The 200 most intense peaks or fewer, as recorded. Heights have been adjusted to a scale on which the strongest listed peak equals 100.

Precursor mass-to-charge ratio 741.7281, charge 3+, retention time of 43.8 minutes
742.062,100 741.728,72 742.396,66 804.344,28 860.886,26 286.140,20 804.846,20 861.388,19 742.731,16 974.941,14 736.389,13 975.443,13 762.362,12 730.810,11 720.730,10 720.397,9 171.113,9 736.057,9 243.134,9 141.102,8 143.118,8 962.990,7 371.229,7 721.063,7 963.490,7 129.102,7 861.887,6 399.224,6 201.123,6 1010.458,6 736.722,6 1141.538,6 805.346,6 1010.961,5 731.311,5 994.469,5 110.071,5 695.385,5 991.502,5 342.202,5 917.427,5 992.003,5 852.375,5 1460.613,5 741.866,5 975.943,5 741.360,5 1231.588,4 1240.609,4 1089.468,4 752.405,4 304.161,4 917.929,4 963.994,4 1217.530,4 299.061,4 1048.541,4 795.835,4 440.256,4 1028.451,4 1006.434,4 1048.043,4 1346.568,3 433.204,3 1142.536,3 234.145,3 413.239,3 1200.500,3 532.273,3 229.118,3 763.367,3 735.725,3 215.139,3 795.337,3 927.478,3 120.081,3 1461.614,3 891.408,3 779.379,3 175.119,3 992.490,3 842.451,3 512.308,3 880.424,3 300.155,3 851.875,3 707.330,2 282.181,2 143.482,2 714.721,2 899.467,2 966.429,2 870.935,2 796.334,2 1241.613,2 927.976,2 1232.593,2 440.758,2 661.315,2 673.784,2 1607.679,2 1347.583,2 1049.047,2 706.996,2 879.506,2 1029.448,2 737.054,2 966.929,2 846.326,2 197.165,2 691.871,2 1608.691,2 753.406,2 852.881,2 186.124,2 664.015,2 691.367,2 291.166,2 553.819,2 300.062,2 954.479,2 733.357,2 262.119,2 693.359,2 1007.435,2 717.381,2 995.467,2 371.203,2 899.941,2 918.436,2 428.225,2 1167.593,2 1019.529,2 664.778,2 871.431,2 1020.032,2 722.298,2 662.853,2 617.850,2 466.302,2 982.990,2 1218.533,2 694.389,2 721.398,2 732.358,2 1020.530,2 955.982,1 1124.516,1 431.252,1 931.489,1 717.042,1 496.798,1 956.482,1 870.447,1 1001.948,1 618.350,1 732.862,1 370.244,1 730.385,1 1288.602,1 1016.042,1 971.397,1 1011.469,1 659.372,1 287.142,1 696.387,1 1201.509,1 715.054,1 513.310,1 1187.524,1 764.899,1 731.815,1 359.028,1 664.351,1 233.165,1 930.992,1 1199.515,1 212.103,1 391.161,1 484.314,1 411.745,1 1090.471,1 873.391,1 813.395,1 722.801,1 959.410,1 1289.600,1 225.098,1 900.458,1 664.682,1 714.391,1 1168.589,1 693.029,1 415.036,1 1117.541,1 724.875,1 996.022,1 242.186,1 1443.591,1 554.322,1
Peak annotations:
H immonium: 110.071
F immonium: 120.081
y1-H2O: 129.102
b2-H2O^2: 141.102
b4-H2O^2: 233.165
y2: 234.145
b2-NH3: 282.181
b3: 370.244
y3: 371.203
b8-H2O^2: 431.252
b8^2: 440.256
b8^2 M+1: 440.758
b4-NH3: 466.302
b9^2: 496.798
b10^2: 553.819
b10^2 M+1: 554.322
b11^2: 617.850
b11^2 M+1: 618.350
b12^2: 691.367
b12^2 M+1: 691.871
y6: 695.385
y6 M+1: 696.387
parent-CH4SO^3: 720.397
parent-CH4SO^3 M+1: 720.730
parent-CH4SO^3 M+2: 721.063
parent-CH4SO^3 M+3: 721.398
y12-H2O^2: 732.358
y12-H2O^2 M+1: 732.862
y12-H2O^2 M+2: 733.357
parent-H2O^3: 735.725
parent-NH3^3: 736.057
parent-NH3^3 M+1: 736.389
parent-NH3^3 M+2: 736.722
parent-NH3^3 M+3: 737.054
parent^3: 741.728
parent^3 M+1: 742.062
parent^3 M+2: 742.396
parent^3 M+3: 742.731
b13^2: 764.899
y7: 842.451
b15^2: 870.447
y15^2: 870.935
y15^2 M+1: 871.431
b8: 879.506
y16^2: 927.478
y16^2 M+1: 927.976
y17-CH4SO^2: 930.992
y17-CH4SO^2 M+1: 931.489
y17-NH3^2: 954.479
y17^2: 962.990
y17^2 M+1: 963.490
y17^2 M+2: 963.994
y18^2: 1019.529
y18^2 M+1: 1020.032
y18^2 M+2: 1020.530
y9: 1117.541
y10-CH4SO: 1167.593
y10-CH4SO M+1: 1168.589
y10: 1231.588
y10 M+1: 1232.593
Ranked matches:
1) K[Carbamidomethyl]LALTASHINQM[Oxidation]FPNIHSK - 0.65
2) [Carbamidomethyl]-KLALTASHINQM[Oxidation]FPNIHSK - 0.20
Positional isomers that this scan does not fully resolve.
From protein: Condensin complex subunit dpy-26 (dpy-26, G5EGE9)
Measured neutral mass: 2222.162 Da

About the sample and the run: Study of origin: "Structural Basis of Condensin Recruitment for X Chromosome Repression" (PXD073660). Species of origin: Caenorhabditis elegans. Recorded for this sample: treatment: BS3 cross-linking; dose: 0.5 mM BS3; extract: in-gel trypsin digest of cross-linked bands. The proteins had been digested by trypsin. The measurements were made on Orbitrap Ascend.